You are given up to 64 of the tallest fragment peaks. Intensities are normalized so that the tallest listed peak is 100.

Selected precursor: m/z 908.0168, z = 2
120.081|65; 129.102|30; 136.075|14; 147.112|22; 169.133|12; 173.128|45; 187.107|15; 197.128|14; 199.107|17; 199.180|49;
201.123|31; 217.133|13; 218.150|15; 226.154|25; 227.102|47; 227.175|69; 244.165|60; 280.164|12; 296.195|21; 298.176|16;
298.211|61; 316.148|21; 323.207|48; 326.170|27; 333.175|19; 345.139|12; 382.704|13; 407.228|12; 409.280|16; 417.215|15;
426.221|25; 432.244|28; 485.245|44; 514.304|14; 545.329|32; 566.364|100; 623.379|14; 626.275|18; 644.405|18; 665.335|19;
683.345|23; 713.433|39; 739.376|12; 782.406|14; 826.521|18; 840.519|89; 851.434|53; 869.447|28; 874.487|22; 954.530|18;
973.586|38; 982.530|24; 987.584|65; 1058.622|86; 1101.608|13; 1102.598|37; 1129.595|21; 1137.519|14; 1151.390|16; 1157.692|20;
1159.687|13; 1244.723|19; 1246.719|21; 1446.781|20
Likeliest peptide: LLAASDSVAFPVVIVDAK [very strong]
Modified residues: none; Molecular formula: C84H139N19O25; Theoretical neutral mass: 1814.0190 Da; Mass error: +0.1 ppm; Bonds covered: 13 of 17; Organism: Vibrio cholerae; Precursor neutral mass: 1814.019 Da; Order not fixed by the main ion series: S5-D6, P11-V13
Explained peaks: 120.08 is imm(F); 129.10 is y1-H2O; 147.11 is y1; 199.18 is a2; 201.12 is y2-NH3; 218.15 is y2; 227.18 is b2; 296.20 is int. PVV; 298.21 is b3; 316.15 is y3-NH3; 333.18 is y3; 345.14 is int. AASD; 409.28 is int. PVVI; 432.24 is y4; 545.33 is y5; 623.38 is int. PVVIVD; 840.52 is y8; 987.58 is y9; 1058.62 is y10; 1157.69 is y11; 1244.72 is y12; 1446.78 is y14

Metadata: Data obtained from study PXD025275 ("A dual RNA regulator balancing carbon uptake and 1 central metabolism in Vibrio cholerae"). Biological source: Vibrio cholerae O1 biovar El Tor str. N16961. Conditions of this sample: material: cell lysate immunoprecipitate; genotype: wild type with SPA-tagged vcdP over-expression plasmid; treatment: anti-FLAG pull-down; medium: LB; time: mid-log phase. Digested with trypsin. Peptides were fragmented with HCD and the spectra were recorded on Q Exactive Plus.